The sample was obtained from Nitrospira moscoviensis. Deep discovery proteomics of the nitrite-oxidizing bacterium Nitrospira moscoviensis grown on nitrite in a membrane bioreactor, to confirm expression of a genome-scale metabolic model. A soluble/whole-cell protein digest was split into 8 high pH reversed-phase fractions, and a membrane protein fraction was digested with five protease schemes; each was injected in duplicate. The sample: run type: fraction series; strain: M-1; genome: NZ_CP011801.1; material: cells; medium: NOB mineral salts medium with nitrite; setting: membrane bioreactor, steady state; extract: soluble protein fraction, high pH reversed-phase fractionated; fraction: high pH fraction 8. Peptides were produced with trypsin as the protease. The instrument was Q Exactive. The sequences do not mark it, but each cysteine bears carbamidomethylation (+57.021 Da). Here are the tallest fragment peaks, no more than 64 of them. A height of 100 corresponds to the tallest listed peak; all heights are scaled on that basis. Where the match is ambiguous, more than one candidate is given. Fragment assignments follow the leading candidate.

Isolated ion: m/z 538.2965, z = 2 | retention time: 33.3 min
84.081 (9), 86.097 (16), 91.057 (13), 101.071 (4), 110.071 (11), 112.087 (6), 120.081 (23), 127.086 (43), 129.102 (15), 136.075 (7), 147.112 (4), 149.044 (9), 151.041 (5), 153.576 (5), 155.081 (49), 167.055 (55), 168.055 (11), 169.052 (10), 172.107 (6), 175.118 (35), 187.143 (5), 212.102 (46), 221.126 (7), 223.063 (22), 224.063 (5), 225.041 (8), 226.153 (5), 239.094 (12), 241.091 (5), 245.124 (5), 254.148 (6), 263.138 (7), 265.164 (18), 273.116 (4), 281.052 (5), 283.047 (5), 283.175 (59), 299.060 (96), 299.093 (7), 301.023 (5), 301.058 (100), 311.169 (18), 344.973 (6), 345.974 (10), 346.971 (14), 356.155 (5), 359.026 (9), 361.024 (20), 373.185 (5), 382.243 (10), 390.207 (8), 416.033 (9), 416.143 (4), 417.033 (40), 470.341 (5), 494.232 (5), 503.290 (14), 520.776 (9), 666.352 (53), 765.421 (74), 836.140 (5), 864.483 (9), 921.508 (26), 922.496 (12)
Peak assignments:
175.12: y1
390.21: y3
503.29: y4
666.35: y5
765.42: y6
864.48: y7
921.51: y8
155.08: b2
212.10: b3
311.17: b4
245.12: y2-NH3
373.19: y3-NH3
127.09: a2
283.18: a4
254.15: PGV internal
86.10: L/I immonium
101.07: Q immonium
112.09: R-NH3 immonium
136.08: Y immonium
Interpretation: GPGVVYIQSR
Match probability: 0.99
Modifications: none
Theoretical neutral mass: 1074.5822 Da
Error: -3.5 ppm
Protein: TIGR00266 family protein (NITMOv2_4561, A0A0K2GJ25)
Protein positions: 201-210
Neutral mass: 1074.578 Da
Residues whose order the peaks leave open: G1-P2, Q8-S9